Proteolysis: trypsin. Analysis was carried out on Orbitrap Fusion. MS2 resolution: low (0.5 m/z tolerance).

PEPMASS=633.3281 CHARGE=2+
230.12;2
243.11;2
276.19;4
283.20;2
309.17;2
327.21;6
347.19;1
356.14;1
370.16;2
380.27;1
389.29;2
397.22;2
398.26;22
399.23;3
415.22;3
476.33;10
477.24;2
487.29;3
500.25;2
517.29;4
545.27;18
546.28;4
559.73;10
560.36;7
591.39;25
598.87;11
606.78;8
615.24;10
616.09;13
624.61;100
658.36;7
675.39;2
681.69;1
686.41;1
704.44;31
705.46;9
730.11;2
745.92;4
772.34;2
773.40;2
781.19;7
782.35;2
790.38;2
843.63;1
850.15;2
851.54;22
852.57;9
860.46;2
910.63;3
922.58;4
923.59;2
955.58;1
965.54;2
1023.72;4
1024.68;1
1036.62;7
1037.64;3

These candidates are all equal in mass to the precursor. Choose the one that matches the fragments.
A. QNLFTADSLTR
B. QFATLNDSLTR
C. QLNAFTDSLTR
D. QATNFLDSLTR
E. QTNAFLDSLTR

Final answer: E, QTNAFLDSLTR. A count of matched b and y ions gives 10 for A, 8 for B, 9 for C, 10 for D and 12 for E.

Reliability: 99%
Fragment ions:
y2+	276.19
b3-NH3+	327.21
y3+	389.29
b4-NH3+	398.26
b4-NH3+ isotope	399.23
b4+	415.22
y4+	476.33
y4+ isotope	477.24
b5-NH3+	545.27
b5-NH3+ isotope	546.28
y10-H2O++	560.36
y5+	591.39
p-H2O++	624.61
b6-NH3+	658.36
b6+	675.39
y6+	704.44
y6+ isotope	705.46
b7+	790.38
y7+	851.54
y7+ isotope	852.57
y8+	922.58
y8+ isotope	923.59
y9+	1036.62
y9+ isotope	1037.64